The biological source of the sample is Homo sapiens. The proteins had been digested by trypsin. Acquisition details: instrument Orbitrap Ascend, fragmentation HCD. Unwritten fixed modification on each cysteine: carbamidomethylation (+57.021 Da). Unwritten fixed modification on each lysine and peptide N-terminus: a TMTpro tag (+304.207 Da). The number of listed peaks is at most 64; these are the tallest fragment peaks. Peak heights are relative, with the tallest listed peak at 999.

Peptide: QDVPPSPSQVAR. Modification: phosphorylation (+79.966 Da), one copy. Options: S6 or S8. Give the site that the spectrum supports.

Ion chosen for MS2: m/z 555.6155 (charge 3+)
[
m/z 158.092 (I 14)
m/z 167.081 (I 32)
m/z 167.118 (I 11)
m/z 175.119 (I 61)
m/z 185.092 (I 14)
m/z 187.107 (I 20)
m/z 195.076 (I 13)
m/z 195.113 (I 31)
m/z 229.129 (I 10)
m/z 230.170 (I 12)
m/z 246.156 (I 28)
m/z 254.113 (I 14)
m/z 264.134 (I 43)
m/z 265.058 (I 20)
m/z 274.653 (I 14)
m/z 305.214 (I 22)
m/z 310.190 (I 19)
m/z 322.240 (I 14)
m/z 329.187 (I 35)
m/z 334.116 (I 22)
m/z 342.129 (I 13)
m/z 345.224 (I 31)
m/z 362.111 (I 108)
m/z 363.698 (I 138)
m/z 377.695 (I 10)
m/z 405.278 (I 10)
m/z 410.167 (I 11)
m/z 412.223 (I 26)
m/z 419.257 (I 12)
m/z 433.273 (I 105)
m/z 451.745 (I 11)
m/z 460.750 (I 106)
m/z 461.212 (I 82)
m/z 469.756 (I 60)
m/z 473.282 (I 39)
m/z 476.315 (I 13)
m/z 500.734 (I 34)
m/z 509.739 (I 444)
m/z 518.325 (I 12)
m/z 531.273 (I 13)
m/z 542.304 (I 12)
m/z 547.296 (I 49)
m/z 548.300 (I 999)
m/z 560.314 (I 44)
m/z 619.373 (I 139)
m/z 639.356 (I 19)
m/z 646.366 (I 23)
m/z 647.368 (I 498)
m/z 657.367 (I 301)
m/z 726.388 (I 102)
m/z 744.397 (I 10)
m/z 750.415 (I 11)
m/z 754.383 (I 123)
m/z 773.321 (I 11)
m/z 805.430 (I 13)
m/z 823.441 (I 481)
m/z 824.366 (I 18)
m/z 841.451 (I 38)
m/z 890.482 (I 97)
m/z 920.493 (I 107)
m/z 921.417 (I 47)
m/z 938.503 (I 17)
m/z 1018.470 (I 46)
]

Evidence: y(6)^2+ at 329.187, y(5) at 560.314 and y(6) at 657.367. Fits S6. Does not fit S8. Site: S6. Peptide: QDVPPS(+79.97)PSQVAR.

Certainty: 99%
What each peak is:
- 548.300: b(2)
- 647.368: b(3)
- 823.441: y(8)-H3PO4
- 509.739: y(9)^2+
- 657.367: y(6)
- 619.373: a(3)
- 363.698: y(7)-H3PO4^2+
- 362.111: int. PPS(+79.97)
- 920.493: y(9)-H3PO4
- 460.750: y(9)-H3PO4^2+
- 433.273: b(1)
- 726.388: y(7)-H3PO4
- 461.212: y(8)^2+
- 175.119: y(1)
- 921.417: y(8)
- 1018.470: y(9)
- 560.314: y(5)
- 473.282: y(4)
- 329.187: y(6)^2+
- 500.734: y(9)-H2O^2+
- 167.081: int. PS-H2O
- 345.224: y(3)
- 195.113: int. PP
- 246.156: y(2)
- 412.223: y(8)-H3PO4^2+
- 305.214: whole tag
- 265.058: int. PS(+79.97)
- 639.356: y(6)-H2O
- 824.366: y(7)
- 158.092: y(1)-NH3
- 185.092: int. PS
- 531.273: b(2)-NH3
- 542.304: y(5)-H2O
- 167.118: int. PP-CO
- 229.129: y(2)-NH3
- 405.278: a(1)